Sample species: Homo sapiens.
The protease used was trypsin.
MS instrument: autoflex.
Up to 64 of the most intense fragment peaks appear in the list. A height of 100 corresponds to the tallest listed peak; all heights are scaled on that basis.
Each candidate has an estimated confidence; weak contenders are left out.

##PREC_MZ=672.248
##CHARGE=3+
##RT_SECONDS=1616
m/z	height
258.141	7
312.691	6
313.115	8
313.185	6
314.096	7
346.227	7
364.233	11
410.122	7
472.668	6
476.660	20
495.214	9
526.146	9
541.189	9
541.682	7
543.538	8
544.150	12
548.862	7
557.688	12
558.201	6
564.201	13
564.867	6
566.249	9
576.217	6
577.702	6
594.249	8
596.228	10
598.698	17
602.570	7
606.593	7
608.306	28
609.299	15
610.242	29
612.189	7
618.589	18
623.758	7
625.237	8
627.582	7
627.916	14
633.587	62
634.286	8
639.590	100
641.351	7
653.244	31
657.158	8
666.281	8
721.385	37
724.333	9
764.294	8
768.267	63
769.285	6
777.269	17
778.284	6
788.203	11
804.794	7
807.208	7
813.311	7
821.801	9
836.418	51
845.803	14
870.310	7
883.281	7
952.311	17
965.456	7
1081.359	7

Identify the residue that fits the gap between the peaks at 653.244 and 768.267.
The distance between the peaks is 115.023, which fits the residue mass of aspartate (D), 115.027.

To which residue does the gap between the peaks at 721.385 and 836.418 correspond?
The spacing comes out at 115.033. That corresponds to aspartate (D), residue mass 115.027.

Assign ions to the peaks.
653.244: y5+; 768.267: y6+; 883.281: y7+; 364.233: b3+; 608.306: b5+; 721.385: b6+; 836.418: b7+; 965.456: b8+; 870.310: b14++; 258.141: y2-H2O+; 952.311: y8-H3PO4+; 476.660: y8-H3PO4++; 1081.359: y9-H3PO4+; 541.189: y9-H3PO4++; 598.698: y10-H3PO4++; 777.269: y13-H3PO4++; 845.803: y14-H3PO4++; 346.227: b3-H2O+; 639.590: precursor-H3PO4+++

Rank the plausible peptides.
LLHEDLDES(+79.97)DDDM(+15.99)DEK
Conf.: 0.99

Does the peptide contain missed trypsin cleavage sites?
Missed cleavages: none.

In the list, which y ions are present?
y5, y6 and y7.

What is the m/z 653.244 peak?
The signal at m/z 653.244 is annotated y5+: the last 5 residues (DMDEK), charge 1+.

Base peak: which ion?
The ion precursor-H3PO4+++ gives the peak at m/z 639.590; it corresponds to the whole peptide after loss of phosphoric acid.